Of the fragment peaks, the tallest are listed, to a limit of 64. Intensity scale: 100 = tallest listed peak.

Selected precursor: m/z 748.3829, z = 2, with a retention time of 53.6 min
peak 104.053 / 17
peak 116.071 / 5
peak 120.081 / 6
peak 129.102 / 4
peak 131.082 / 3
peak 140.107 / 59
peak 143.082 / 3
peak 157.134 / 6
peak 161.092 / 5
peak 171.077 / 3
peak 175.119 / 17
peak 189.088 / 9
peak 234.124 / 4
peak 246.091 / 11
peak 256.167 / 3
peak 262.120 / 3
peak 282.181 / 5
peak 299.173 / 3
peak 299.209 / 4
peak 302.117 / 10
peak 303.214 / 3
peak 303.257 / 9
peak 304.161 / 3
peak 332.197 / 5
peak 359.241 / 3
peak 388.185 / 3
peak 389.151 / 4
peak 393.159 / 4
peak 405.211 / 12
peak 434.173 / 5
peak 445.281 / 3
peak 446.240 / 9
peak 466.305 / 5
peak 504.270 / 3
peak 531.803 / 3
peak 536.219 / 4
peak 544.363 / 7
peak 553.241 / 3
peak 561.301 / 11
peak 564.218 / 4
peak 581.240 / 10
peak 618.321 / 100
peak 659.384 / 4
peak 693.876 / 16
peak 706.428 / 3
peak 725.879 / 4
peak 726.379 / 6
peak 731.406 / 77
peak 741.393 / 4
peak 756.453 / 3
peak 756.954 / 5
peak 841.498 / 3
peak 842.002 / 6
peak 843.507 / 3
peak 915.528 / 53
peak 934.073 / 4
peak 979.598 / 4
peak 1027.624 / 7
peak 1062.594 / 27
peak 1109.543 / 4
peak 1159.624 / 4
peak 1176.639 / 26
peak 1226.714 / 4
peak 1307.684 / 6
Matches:
1) STMNFK[Propionyl]IGGVTER (90%)
PTMs: propionylation on K6
Elemental formula: C64H106N18O21S
Calculated monoisotopic mass: 1494.7501 Da
Intensity explained: 67%
Backbone bonds with an ion: 10 of 12
Interpreted peaks: 175.12 = y1, 304.16 = y2, 405.21 = y3, 561.30 = y5, 618.32 = y6, 731.41 = y7, 915.53 = y8, 1062.59 = y9, 531.80 = y9^2+, 1176.64 = y10, 1307.68 = y11, 189.09 = b2, 434.17 = b4, 581.24 = b5, 388.19 = y3-NH3, 171.08 = b2-H2O, 302.12 = b3-H2O, 564.22 = b5-NH3, 161.09 = a2, 234.12 = int. NF-CO, 246.09 = int. MN, 262.12 = int. NF, 332.20 = int. FK[Propionyl], 393.16 = int. MNF, 445.28 = int. FK[Propionyl]I, 446.24 = int. NFK[Propionyl], 104.05 = Imm-M, 120.08 = Imm-F

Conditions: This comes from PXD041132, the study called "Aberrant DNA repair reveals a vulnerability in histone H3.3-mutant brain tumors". Source organism: Homo sapiens. Sample conditions: strain: U2OS; material: cells (histone gel bands from total extract). Protease for the digest: trypsin. Peptides were fragmented with HCD and the spectra were recorded on Q Exactive HF.